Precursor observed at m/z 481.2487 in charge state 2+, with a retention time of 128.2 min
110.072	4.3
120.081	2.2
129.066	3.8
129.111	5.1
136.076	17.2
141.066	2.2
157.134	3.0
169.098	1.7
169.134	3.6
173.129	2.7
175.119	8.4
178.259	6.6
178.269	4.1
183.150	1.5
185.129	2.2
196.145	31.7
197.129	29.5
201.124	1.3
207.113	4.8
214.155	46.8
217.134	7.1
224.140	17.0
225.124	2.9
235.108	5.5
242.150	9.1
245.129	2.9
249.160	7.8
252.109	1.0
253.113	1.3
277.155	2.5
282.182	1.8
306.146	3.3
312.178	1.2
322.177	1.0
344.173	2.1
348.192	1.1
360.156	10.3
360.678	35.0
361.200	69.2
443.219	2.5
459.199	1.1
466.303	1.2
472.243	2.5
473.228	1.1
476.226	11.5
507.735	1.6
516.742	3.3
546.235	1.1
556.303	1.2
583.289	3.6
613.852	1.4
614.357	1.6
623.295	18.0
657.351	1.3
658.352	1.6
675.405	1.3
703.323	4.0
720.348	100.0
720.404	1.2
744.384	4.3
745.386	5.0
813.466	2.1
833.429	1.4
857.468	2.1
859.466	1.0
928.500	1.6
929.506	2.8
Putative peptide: QLPFDWR, 0.99
Modifications: none
Elemental formula: C46H64N12O11
Calculated monoisotopic mass: 960.4818 Da
Error: +1.1 ppm
Explained intensity: 65%
Bonds covered: 6 of 6
Protein: Autoinducer transcriptional regulator protein (cinRa, Q2K2Q3)
Protein positions: 102-108
Observed mass: 960.483 Da
Order not shown by the fragments: none
Peak assignments: y1 = 175.119, y2 = 361.200, y3 = 476.226, y4 = 623.295, y5 = 720.348, y5^2+ = 360.678, y6 = 833.429, b2 = 242.150, y2-17 = 344.173, y3-17 = 459.199, y5-17 = 703.323, b2-18 = 224.140, b2-17 = 225.124, b3-17 = 322.177, b5-18 = 583.289, a2 = 214.155, p-18^2+ = 472.243, internal PF-28 = 217.134, internal PF = 245.129, internal PFD = 360.156, internal PFDW = 546.235, immonium F = 120.081

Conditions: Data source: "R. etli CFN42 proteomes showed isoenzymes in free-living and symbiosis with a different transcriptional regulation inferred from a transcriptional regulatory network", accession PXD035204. This one is from Rhizobium etli CFN 42. Enzymatic digestion was performed using trypsin. The peptide ions were fragmented by HCD; the mass spectrometer was LTQ.